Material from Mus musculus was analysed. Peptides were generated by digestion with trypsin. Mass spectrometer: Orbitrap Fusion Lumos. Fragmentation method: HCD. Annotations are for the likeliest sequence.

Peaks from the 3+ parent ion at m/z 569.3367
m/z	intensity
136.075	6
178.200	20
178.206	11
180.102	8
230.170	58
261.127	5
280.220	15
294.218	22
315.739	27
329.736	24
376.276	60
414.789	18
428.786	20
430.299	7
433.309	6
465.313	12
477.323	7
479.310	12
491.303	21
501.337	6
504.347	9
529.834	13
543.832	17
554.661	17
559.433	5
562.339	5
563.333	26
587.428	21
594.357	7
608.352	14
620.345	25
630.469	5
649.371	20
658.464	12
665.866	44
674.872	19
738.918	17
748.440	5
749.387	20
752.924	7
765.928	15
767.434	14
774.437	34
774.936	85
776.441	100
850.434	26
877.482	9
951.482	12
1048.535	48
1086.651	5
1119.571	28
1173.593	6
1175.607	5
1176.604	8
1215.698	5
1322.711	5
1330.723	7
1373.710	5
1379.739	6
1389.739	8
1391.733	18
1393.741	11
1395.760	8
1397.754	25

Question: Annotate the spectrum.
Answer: 376.276 is y1 +K(tmt) | 491.303 is y2 +D | 620.345 is y3 +E | 749.387 is y4 +E | 850.434 is y5 +T | 951.482 is y6 +T | 1048.535 is y7 +P | 1119.571 is y8 +A | 587.428 is b1 +(tmt)-K(tmt) | 294.218 is b1++ | 658.464 is b2 +A | 329.736 is b2++ | 428.786 is b4++ +PT | 479.310 is b5++ +T | 1086.651 is b6 +E | 543.832 is b6++ | 1215.698 is b7 +E | 608.352 is b7++ | 1330.723 is b8 +D | 665.866 is b8++ | 559.433 is a1 | 630.469 is a2 | 563.333 is prec-H2O+++ | 230.170 is intact tag

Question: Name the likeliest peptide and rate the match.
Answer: (tmt)-K(tmt)APTTEEDK(tmt)
Match confidence: almost certain
Could also be: -